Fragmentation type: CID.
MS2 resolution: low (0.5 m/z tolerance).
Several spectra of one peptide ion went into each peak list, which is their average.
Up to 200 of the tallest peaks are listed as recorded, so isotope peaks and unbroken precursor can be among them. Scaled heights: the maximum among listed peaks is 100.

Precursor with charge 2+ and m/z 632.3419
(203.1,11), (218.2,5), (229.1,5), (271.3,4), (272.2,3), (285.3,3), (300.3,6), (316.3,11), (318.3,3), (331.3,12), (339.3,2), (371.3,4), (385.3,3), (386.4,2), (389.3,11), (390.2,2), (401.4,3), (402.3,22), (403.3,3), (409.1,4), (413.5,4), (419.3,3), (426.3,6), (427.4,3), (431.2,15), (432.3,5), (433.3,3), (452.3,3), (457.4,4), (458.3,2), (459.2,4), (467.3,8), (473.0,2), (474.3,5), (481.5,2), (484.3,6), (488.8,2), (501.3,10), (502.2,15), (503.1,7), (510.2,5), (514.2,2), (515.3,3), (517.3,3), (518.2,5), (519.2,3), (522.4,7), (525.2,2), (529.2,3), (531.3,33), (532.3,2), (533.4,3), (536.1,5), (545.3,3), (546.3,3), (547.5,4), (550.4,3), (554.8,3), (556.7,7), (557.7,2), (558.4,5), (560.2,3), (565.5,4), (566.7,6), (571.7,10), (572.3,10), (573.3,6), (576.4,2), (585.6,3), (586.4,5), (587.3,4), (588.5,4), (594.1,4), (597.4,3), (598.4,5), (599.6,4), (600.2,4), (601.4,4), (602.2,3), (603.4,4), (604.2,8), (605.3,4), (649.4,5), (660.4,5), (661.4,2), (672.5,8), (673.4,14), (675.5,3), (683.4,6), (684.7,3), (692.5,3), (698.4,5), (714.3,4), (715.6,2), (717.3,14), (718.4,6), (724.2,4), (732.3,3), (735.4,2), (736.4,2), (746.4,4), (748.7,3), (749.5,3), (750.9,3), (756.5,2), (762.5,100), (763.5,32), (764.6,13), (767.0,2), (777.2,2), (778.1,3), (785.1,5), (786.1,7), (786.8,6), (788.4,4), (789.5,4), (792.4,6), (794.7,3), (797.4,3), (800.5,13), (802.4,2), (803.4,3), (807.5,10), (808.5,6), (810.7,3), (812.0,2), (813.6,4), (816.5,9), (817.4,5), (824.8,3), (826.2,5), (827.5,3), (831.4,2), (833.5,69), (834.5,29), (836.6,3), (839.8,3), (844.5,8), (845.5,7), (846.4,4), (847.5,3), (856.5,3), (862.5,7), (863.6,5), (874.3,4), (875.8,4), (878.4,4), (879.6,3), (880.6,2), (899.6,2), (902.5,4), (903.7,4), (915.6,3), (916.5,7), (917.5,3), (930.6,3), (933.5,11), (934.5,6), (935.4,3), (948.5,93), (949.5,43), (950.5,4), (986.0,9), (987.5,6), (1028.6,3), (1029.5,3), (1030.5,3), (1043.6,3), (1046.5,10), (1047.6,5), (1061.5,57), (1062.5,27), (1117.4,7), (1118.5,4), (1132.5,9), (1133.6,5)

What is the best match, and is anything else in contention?
MALDAFNVALAK
Certainty: 99%

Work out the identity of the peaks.
218.2 (y2), 331.3 (y3), 402.3 (y4), 501.3 (y5), 762.5 (y7), 833.5 (y8), 948.5 (y9), 1061.5 (y10), 531.3 (y10(2+)), 203.1 (b2), 316.3 (b3), 431.2 (b4), 502.2 (b5), 649.4 (b6), 862.5 (b8), 933.5 (b9), 1046.5 (b10), 816.5 (y8-NH3), 1043.6 (y10-H2O), 1029.5 (b10-NH3), 474.3 (a5), 432.3 (b4 iso1), 503.1 (b5 iso1), 763.5 (y7 iso1), 817.4 (y8-NH3 iso1), 834.5 (y8 iso1), 863.6 (b8 iso1), 934.5 (b9 iso1), 949.5 (y9 iso1), 1030.5 (b10-NH3 iso1), 1047.6 (b10 iso1), 1062.5 (y10 iso1)